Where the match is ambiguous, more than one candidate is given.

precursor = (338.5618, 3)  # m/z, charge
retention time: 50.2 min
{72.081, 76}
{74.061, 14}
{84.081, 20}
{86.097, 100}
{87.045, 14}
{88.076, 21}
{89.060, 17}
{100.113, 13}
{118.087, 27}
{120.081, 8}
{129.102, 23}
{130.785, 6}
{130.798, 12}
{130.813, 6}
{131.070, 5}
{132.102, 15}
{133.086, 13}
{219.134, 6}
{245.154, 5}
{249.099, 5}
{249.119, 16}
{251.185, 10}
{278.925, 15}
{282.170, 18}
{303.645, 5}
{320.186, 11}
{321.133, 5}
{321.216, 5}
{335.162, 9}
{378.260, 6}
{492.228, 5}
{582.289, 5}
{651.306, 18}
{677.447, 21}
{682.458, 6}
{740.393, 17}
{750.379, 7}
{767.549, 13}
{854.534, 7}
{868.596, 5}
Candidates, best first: {"KVLNKVITV": 0.90}
Mods: none | Theoretical neutral mass: 1012.6645 Da | Precursor error: -0.9 ppm | Matched intensity: 41% | Backbone bonds with an ion: 3 of 8 | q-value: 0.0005 | Protein: WASH complex subunit 4 (WASHC4, Q2M389) | Residues: 85-93 | Protein's organism: Homo sapiens | Order not fixed by the main ion series: K1-V6
Annotation: imm L/I at 86.097, imm V at 72.081, y1 at 118.087, imm K-NH3 at 84.081, imm T at 74.061, b6 at 682.458, y2 at 219.134

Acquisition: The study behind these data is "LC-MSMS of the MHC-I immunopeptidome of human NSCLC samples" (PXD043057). Derived from Homo sapiens. These are peptides measured without any protease digest. The mass spectrometer was orbitrap.